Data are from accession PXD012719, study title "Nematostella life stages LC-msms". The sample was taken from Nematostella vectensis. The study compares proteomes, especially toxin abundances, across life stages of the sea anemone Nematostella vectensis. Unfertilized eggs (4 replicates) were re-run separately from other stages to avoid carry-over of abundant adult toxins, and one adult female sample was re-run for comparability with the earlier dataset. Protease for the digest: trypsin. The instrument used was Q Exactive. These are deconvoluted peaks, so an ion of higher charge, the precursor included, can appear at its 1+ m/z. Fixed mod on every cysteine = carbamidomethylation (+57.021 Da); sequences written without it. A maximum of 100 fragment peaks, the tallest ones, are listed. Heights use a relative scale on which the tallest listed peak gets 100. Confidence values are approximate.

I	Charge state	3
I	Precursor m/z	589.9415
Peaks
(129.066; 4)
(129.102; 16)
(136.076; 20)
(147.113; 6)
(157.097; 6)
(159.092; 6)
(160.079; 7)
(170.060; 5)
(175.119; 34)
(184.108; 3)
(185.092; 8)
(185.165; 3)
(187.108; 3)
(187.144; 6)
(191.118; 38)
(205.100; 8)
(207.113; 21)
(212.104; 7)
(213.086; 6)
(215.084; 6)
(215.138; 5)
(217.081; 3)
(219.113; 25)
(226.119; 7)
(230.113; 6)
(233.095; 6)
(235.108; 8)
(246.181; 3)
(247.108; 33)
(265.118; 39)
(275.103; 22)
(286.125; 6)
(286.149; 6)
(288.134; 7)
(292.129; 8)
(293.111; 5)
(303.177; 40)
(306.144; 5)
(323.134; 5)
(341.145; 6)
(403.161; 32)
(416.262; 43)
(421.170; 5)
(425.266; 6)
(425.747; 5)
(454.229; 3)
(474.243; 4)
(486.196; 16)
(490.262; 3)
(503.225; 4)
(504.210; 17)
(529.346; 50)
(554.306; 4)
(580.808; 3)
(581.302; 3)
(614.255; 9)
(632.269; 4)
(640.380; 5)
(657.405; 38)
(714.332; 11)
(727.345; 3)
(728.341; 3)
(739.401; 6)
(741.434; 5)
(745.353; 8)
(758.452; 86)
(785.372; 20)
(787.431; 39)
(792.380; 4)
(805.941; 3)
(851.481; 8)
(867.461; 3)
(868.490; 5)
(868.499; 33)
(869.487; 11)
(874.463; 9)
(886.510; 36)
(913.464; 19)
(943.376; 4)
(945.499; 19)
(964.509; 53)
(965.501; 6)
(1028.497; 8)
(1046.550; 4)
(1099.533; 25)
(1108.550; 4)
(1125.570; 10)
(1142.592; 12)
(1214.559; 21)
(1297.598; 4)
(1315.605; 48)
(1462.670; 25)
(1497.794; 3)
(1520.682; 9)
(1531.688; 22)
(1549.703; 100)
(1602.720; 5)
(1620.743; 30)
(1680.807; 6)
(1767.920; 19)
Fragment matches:
175.119 → y1 +R
425.266 → y3 +HI
554.306 → y4 +E
714.332 → y5 +C
785.372 → y6 +A
913.464 → y7 +K
1028.497 → y8 +D
1099.533 → y9 +A
1214.559 → y10 +D
1315.605 → y11 +T
1462.670 → y12 +F
1549.703 → y13 +S
1620.743 → y14 +A
219.113 → b2 +FA
306.144 → b3 +S
1297.598 → y11-H2O
1531.688 → y13-H2O
1602.720 → y14-H2O
288.134 → b3-H2O
191.118 → a2
Candidate sequences:
* FASFTDADKACEHIR	99%
PTMs: only the fixed ones
Formula: C76H114N22O25S
Calculated monoisotopic mass: 1766.8046 Da
Cleavages seen: 13 of 14
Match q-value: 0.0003
Source protein: Trifunctional purine biosynthetic protein adenosine-3 (NEMVEDRAFT_v1g114087, A7SD96)
Residues: 126-140
Neutral mass: 1766.803 Da